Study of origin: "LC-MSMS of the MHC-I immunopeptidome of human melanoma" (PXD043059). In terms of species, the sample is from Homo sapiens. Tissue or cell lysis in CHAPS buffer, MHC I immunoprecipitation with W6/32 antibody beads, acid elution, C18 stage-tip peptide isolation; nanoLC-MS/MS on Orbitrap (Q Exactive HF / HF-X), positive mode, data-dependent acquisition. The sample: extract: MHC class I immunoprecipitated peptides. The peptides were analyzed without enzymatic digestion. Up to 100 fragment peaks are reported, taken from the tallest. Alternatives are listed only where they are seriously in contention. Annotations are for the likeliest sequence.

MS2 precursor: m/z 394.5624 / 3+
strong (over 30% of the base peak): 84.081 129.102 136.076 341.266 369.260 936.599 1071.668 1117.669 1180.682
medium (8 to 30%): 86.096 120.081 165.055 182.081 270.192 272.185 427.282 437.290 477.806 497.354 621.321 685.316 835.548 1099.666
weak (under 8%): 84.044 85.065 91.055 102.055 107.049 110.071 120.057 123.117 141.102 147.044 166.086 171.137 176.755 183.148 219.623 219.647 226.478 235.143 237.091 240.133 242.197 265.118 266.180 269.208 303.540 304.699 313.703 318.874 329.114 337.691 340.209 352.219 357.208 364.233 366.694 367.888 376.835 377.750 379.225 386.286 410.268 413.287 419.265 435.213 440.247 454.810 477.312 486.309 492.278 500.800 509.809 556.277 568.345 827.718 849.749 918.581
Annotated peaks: 84.044 (immonium E-18) | 84.081 (immonium K-17) | 86.096 (immonium L/I) | 102.055 (immonium E) | 136.076 (immonium Y) | 182.081 (y1) | 242.197 (a2) | 265.118 (y2-64) | 270.192 (b2) | 304.699 (b5-18^2+) | 313.703 (b5^2+) | 329.114 (y2) | 341.266 (a3) | 369.260 (b3) | 377.750 (b6^2+) | 427.282 (b7^2+) | 492.278 (y4-64) | 497.354 (b4) | 500.800 (b8^2+) | 556.277 (y4) | 621.321 (y5-64) | 685.316 (y5) | 835.548 (b7-18) | 936.599 (b8-64)
Rank 1: RLVKEKVM(ox)Y
Certainty: 99%
Mods: oxidation on M8
Molecular formula: C53H92N14O14S
Monoisotopic mass: 1180.6638 Da
Cleavages seen: 7 of 8
Source protein: Tubulin-specific chaperone A (TBCA, O75347)
Position in protein: 18-26
Observed mass: 1180.665 Da
Residues whose order the peaks leave open: R1-L2